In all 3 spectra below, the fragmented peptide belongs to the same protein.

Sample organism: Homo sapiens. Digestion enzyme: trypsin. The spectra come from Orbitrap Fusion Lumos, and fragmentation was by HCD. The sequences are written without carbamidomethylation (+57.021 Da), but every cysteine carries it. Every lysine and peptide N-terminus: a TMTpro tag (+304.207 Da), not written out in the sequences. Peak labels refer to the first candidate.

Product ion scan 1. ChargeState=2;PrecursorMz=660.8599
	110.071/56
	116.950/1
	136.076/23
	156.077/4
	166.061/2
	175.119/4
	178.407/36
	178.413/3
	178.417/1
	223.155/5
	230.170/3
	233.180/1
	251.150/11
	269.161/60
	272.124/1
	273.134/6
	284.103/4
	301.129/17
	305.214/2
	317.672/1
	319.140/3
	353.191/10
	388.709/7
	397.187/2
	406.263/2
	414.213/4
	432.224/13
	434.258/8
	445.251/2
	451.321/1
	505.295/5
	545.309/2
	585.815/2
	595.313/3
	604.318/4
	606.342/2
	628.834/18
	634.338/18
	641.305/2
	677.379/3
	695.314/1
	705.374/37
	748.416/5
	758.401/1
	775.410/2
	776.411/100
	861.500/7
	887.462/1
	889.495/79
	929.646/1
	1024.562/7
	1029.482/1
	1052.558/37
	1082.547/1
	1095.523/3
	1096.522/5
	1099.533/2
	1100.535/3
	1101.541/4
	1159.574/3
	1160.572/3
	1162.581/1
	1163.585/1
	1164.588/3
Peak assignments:
mz,ion
269.161,y2 +HL
432.224,y3 +Y
545.309,y4 +I
887.462,y8
434.258,b1 +E
505.295,b2 +A
634.338,b3 +E
705.374,b4 +A
776.411,b5 +A
889.495,b6 +I
1052.558,b7 +Y
595.313,b8 2+ +H
251.150,y2-H2O
414.213,y3-H2O
758.401,b5-H2O
406.263,a1
606.342,a3
677.379,a4
748.416,a5
861.500,a6
1024.562,a7
272.124,internal-AEA
273.134,internal-YH-CO
301.129,internal-YH
110.071,imm H
136.076,imm Y
305.214,intact tag
First choice: EAEAAIYHL
Match probability: 99%

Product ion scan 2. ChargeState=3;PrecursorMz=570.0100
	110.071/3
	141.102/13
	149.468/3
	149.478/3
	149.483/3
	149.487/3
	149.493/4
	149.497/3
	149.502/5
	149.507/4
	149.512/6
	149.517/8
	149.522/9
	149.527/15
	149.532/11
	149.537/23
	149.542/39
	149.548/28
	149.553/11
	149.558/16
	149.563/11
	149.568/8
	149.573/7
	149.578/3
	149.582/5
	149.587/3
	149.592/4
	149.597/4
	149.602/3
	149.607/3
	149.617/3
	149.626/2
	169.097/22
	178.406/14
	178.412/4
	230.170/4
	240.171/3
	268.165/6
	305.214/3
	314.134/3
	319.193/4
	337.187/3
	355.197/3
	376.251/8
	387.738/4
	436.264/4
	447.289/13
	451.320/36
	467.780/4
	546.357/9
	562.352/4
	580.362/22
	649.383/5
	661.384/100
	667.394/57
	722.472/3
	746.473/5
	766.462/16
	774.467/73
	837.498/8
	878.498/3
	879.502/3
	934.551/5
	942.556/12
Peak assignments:
mz,ion
451.320,y1 +K
580.362,y2 +E
667.394,y3 +S
766.462,y4 +V
837.498,y5 +A
934.551,y6 +P
467.780,y6 2+
376.251,b1 +A
447.289,b2 +A
546.357,b3 +V
661.384,b4 +D
774.467,b5 +L
942.556,b7 +PA
562.352,y2-H2O
649.383,y3-H2O
746.473,a5
141.102,internal-PA-CO
169.097,internal-PA
268.165,internal-PAV
355.197,internal-PAVS
305.214,intact tag
First choice: AAVDLPAVSEK
Match probability: 99%

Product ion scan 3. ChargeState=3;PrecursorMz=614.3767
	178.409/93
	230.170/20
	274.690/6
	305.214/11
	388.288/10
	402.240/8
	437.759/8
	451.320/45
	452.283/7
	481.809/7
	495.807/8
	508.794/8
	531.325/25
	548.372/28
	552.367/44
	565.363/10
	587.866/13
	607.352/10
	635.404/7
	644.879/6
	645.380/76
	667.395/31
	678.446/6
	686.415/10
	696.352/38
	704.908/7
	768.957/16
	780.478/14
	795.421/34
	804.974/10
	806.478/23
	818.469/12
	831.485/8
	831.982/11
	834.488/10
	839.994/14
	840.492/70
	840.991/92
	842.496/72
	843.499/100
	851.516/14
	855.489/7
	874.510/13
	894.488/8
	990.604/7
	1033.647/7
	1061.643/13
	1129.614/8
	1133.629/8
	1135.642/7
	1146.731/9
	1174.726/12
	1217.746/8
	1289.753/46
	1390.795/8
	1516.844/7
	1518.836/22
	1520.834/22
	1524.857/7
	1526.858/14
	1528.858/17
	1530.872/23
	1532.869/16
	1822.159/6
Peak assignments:
mz,ion
451.320,y1 +K
552.367,y2 +T
667.395,y3 +D
780.478,y4 +L
851.516,y5 +A
1217.746,y9
990.604,b6
495.807,b6 2+
1061.643,b7 +A
531.325,b7 2+
1174.726,b8 +L
587.866,b8 2+
1289.753,b9 +D
645.380,b9 2+
1390.795,b10 +T
834.488,y5-NH3
607.352,b2-NH3
402.240,b4-NH3 2+
874.510,b5-NH3
437.759,b5-NH3 2+
1033.647,a7
1146.731,a8
305.214,intact tag
First choice: YRPVAVALDTK
Match probability: 99%

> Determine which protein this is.
Pyruvate kinase PKM (PKM, P14618).

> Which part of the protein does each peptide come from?
YRPVAVALDTK (105-115), AAVDLPAVSEK (214-224), EAEAAIYHL (384-392).

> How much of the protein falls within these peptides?
31 of 531 residues; coverage 6%.